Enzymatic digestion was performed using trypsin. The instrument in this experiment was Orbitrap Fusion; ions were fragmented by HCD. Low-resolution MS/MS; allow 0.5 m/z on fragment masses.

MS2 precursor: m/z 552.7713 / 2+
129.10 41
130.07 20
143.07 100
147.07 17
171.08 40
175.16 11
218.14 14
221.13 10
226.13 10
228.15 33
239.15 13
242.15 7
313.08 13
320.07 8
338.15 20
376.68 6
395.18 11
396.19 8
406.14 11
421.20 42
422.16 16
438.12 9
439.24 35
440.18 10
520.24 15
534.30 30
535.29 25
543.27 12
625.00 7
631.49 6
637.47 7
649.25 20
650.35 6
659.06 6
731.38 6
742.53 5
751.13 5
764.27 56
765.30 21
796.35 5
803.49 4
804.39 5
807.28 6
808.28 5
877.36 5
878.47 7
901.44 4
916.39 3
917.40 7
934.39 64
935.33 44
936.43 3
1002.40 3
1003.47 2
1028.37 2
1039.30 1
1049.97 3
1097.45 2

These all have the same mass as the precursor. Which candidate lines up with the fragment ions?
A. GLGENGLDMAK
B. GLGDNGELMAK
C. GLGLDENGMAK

Option C: GLGLDENGMAK.

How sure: 99%
Peak identities: {"147.07": "y1", "218.14": "y2", "406.14": "y4", "520.24": "y5", "649.25": "y6", "764.27": "y7", "877.36": "y8", "439.24": "y8++", "934.39": "y9", "171.08": "b2", "228.15": "b3", "129.10": "y1-H2O", "916.39": "y9-H2O", "917.40": "y9-NH3", "438.12": "b5-H2O", "143.07": "a2", "650.35": "y6 13C", "765.30": "y7 13C", "935.33": "y9 13C"}